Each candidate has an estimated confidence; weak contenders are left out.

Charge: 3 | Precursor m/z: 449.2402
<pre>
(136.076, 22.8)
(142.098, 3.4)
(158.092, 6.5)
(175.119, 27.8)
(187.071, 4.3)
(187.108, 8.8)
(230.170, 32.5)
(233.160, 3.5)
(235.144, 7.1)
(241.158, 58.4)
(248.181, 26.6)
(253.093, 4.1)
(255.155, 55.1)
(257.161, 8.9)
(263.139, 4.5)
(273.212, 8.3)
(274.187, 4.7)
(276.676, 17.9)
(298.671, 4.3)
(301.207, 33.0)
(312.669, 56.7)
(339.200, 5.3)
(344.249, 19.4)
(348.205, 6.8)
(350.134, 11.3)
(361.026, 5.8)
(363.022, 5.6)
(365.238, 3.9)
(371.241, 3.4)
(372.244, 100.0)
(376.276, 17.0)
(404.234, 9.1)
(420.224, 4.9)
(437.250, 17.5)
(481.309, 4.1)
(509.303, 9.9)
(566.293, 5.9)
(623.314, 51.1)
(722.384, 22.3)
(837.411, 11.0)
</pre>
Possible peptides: {"[TMT6plex]-AAHDVGEYVR": 0.99}
Modifications: a TMT 6/10/11-plex tag on the N-terminus
Precursor mass error: -0.1 ppm
Intensity explained: 75%
Bonds covered: 9 of 9
Organism: Homo sapiens
Termini: one end was not made by the enzyme
Order taken from the database: none
What each peak is: 136.076 [imm Y], 158.092 [y1-NH3], 175.119 [y1], 187.071 [GE internal], 230.170 [whole tag], 235.144 [YV-CO internal], 253.093 [HD internal], 255.155 [b3^2+], 257.161 [y2-NH3], 263.139 [YV internal], 273.212 [a1], 274.187 [y2], 301.207 [b1], 312.669 [b4^2+], 344.249 [a2], 350.134 [GEY internal], 372.244 [b2], 420.224 [y3-NH3], 437.250 [y3], 481.309 [a3], 509.303 [b3], 566.293 [y4], 623.314 [y5], 722.384 [y6], 837.411 [y7]

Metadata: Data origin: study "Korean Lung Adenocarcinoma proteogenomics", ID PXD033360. The analysed material came from Homo sapiens. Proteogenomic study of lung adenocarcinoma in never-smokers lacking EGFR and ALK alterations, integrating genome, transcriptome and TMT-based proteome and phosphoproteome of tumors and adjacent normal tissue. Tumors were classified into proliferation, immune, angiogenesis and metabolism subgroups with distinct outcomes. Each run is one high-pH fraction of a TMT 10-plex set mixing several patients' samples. Conditions of this sample: material: lung tissue; clinical group: never-smoker lung adenocarcinoma without EGFR or ALK alteration; extract: tryptic peptides, high-pH reversed-phase fraction, global proteome; fraction: 20. Digestion enzyme: trypsin. MS/MS on Q Exactive, fragmentation by HCD.